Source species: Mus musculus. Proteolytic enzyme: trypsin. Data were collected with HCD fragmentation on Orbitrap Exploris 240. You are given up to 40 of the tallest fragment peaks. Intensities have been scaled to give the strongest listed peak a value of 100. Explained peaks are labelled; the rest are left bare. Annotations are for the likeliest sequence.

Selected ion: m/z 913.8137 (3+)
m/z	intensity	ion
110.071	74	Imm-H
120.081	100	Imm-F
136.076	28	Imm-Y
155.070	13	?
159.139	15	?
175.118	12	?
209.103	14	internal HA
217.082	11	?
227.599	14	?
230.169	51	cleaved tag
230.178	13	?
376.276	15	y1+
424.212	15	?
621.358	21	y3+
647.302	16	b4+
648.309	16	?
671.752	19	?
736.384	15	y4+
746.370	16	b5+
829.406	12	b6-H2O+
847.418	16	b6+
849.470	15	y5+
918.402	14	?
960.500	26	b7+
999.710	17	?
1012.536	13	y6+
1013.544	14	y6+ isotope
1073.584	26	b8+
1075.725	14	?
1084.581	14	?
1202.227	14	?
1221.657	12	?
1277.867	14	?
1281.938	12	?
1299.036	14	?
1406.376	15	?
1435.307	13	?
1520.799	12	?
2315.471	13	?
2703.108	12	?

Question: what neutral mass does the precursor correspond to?
Subtract 1.00728 from the m/z and multiply the result by 3: 2738.419 Da.

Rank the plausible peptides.
1. (+229.16)-AGC(+57.02)EVTILFADLHAYLDNMK(+229.16) [confident, 99%]

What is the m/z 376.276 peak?
At m/z 376.276: y1+, corresponding to the last residue (K), charge 1+.

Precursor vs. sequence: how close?
The expected m/z is 913.8132, making the error +0.6 ppm.

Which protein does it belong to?
Tyrosine--tRNA ligase, cytoplasmic (Yars1, Q91WQ3), residues 65 to 84.

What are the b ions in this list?
b4, b5, b6, b7 and b8.